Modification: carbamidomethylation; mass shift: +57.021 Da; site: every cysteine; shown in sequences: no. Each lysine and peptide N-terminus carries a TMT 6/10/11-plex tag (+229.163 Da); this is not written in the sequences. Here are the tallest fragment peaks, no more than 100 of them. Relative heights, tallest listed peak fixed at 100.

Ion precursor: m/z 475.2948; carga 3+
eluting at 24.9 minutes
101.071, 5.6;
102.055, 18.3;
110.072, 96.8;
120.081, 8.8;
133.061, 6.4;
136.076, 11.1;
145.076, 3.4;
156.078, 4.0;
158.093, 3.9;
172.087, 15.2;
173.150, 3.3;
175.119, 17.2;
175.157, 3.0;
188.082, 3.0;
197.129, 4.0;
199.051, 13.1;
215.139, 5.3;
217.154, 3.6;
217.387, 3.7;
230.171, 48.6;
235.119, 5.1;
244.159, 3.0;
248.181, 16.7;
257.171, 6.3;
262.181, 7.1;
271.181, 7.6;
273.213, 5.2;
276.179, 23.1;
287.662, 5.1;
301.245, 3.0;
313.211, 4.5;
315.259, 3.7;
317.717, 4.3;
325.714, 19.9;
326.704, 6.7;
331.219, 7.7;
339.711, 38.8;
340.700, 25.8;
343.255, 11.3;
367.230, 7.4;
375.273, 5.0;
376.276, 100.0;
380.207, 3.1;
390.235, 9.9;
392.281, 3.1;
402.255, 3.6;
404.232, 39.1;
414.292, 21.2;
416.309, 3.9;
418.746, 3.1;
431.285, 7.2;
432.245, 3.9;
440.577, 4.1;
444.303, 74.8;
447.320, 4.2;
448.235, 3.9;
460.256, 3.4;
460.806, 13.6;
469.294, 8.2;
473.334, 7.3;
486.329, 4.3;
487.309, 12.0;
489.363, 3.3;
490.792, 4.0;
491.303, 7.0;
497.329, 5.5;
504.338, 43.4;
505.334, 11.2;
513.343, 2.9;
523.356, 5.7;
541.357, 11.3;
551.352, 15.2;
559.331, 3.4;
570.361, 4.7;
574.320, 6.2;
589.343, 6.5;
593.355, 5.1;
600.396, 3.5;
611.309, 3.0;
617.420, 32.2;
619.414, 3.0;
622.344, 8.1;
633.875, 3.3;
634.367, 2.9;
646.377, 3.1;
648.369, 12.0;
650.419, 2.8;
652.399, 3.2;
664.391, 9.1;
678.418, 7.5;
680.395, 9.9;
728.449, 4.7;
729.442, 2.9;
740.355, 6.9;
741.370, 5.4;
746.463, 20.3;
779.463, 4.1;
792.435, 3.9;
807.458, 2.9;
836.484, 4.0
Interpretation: TIPHEIQK (99%)
Formula: C59[13C]8H112N14[15N]2O17
Monoisotopic mass: 1422.8600 Da
Error: +1.8 ppm
Bond coverage: 7 of 7
Protein: Phosphoribosyl pyrophosphate synthase-associated protein 2 (Prpsap2, O08618)
Species: Rattus norvegicus
Cleavage: one end was not made by the enzyme
Ions assigned: imm Q = 101.071; imm E = 102.055; imm H = 110.072; intact tag = 230.171; internal PH = 235.119; y2-NH3++ = 244.159; b1 = 331.219; b4++ = 339.711; y1 = 376.276; b5++ = 404.232; a2 = 416.309; b2 = 444.303; parent-H2O+++ = 469.294; y2-H2O = 486.329; y2-NH3 = 487.309; y6++ = 490.792; y2 = 504.338; b3 = 541.357; y3-NH3 = 600.396; y3 = 617.420; a4 = 650.419; b4 = 678.418; y4-H2O = 728.449; y4-NH3 = 729.442; y4 = 746.463; a5 = 779.463; b5 = 807.458

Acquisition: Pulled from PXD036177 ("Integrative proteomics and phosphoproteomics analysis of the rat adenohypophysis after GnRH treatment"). Species of origin: Rattus norvegicus. The sample: material: adenohypophysis; multiplexed conditions: negative control and GnRH (gonadorelin) treated. The peptides result from digestion with trypsin. Run on Q Exactive HF, fragmented with HCD.